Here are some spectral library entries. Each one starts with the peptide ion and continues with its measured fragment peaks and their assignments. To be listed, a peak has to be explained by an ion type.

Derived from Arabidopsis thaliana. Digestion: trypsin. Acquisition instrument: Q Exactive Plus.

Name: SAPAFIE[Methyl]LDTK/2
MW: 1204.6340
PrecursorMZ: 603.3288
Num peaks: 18
120.081 94 imm F
129.102 65 y1-H2O
130.087 22 y1-NH3
131.082 62 a2
147.112 61 y1
159.075 25 b2
230.148 12 y2-H2O
248.158 95 y2
256.128 11 b3
316.163 52 internal PAF
363.183 16 y3
476.273 13 y4
524.288 39 y9++
619.321 40 y5
732.410 51 y6
879.483 100 y7
950.512 61 y8
1047.580 26 y9
Posterior probability: 90%

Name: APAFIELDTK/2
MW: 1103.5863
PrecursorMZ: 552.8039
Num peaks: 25
102.056 15 imm E
120.080 100 imm F
129.103 73 y1-H2O
130.086 25 y1-NH3
141.101 75 a2
147.112 41 y1
169.098 71 b2
191.117 9 internal AF-CO
201.123 30 internal LD-CO
219.113 10 internal AF
229.118 10 internal LD
233.165 16 internal FI-CO
240.133 26 b3
248.161 53 y2
261.159 12 internal FI
363.188 10 y3
387.199 14 b4
461.238 8 internal AFIE
476.273 12 y4
517.287 18 y9++
587.311 18 y5-H2O
605.309 22 y5
718.398 24 y6
865.472 38 y7
936.517 39 y8
Posterior probability: 99%

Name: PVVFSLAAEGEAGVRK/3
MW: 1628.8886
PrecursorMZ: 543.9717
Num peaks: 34
102.055 48 imm E
120.080 63 imm F
129.103 69 y1-H2O
130.086 19 y1-NH3
147.112 37 y1
169.133 100 a2
171.150 19 internal VV-CO
173.128 12 internal SL-CO
183.112 7 internal SL-H2O
187.072 9 internal EG
197.127 70 b2
199.144 12 internal VV
201.087 10 internal AE
201.122 17 internal SL
219.149 13 internal VF-CO
247.144 8 internal VF
296.198 20 b3
316.164 8 internal VFS-H2O
334.175 8 internal VFS
358.708 8 y7++
459.300 20 y4
530.346 27 y5
594.328 11 y12++
625.372 7 b6-H2O
643.385 10 b6
659.384 8 y6
667.860 7 y13++
714.425 8 b7
716.409 51 y7
717.397 23 y14++
845.444 26 y8
916.479 31 y9
987.522 21 y10
1187.628 7 y12
Posterior probability: 99%